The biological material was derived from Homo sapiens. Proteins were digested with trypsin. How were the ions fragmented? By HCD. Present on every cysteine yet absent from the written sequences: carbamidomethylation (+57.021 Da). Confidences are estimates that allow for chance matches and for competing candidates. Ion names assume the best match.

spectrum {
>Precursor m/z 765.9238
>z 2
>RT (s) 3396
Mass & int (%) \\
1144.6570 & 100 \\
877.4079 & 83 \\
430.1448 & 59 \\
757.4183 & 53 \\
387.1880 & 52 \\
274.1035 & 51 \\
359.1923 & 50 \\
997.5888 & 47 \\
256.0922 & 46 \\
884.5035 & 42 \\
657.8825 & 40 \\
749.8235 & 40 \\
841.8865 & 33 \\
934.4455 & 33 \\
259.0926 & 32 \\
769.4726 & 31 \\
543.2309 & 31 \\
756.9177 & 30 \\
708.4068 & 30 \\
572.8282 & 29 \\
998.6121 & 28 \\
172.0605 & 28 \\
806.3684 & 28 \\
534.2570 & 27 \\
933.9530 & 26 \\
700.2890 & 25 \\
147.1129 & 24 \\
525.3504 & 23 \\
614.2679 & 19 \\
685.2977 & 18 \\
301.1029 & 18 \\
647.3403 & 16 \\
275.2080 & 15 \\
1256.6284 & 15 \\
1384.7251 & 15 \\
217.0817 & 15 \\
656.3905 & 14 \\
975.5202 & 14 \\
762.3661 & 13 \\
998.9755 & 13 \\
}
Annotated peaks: 147.1129 = y1, 275.2080 = y2, 525.3504 = y4, 656.3905 = y5, 769.4726 = y6, 884.5035 = y7, 997.5888 = y8, 1144.6570 = y9, 572.8282 = y9++, 657.8825 = y11++, 708.4068 = y12++, 217.0817 = b2, 274.1035 = b3, 387.1880 = b4, 534.2570 = b5, 647.3403 = b6, 762.3661 = b7, 1256.6284 = b11, 1384.7251 = b12, 256.0922 = b3-H2O, 359.1923 = a4, 756.9177 = precursor-H2O++, 757.4183 = precursor-H2O++ 13C
Peptide matches:
* DTGIFLDLMHLKK (high)
Modified residues: none
Precursor error: +3.6 ppm
Share of listed intensity explained: 60%
Taxon: Homo sapiens
Observed mass: 1529.833 Da
Order not fixed by the main ion series: H10-L11